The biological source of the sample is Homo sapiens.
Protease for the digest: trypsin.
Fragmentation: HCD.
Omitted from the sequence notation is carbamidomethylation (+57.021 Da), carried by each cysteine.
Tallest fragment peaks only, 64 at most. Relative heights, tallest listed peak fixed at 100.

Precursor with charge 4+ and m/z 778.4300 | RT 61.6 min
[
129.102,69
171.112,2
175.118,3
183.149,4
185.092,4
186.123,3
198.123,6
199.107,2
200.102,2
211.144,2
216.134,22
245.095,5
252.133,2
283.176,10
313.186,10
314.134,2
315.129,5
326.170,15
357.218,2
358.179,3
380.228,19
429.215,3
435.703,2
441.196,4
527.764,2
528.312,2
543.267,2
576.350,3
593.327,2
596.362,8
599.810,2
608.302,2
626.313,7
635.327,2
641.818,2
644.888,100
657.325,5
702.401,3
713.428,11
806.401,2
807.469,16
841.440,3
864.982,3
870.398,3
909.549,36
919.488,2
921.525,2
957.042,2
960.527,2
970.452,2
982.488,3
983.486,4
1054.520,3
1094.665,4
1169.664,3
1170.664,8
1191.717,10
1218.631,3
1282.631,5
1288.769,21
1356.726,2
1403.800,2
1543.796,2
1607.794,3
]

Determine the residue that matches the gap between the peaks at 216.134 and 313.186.
Difference 97.052, in line with proline (P) (residue mass 97.053).

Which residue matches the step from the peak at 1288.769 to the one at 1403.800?
Delta = 115.031; match: aspartate (D) (residue mass 115.027).

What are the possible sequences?
#1 SKPSKPSEPM(+15.99)LALDPIDPPGKPVPLNITR [confident]

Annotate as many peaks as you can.
y1 (175.118), y6 (713.428), y6 2+ (357.218), y8 (909.549), y10 (1094.665), y11 (1191.717), y11 2+ (596.362), y12 (1288.769), y12 2+ (644.888), y13 (1403.800), y13 2+ (702.401), y15 2+ (807.469), y16 2+ (864.982), y17 2+ (921.525), y18 2+ (957.042), b2 (216.134), b3 (313.186), b5 (528.312), b8 (841.440), b10 2+ (543.267), b11 2+ (599.810), b12 2+ (635.327), y3-H2O 2+ (186.123), b2-H2O (198.123), b2-NH3 (199.107), int PI-CO (183.149), int PS (185.092), int PI (211.144), int PM(+15.99) (245.095), int PPG (252.133), int PGK (283.176), int PSE (314.134), int LDP (326.170), int PM(+15.99)L (358.179), int PPGK (380.228), int PM(+15.99)LA (429.215), int DPID (441.196), int PPGKPV (576.350), int PSKPSE (626.313), int PM(+15.99)LALD (657.325)

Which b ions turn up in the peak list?
b2, b3, b5, b8, b10, b11 and b12.

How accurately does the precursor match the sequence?
Theory gives m/z 778.4284; the error is then +2.0 ppm.

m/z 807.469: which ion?
The identity of the m/z 807.469 peak is y15 2+: the last 15 residues (PIDPPGKPVPLNITR), charge 2+.

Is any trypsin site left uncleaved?
No missed cleavages.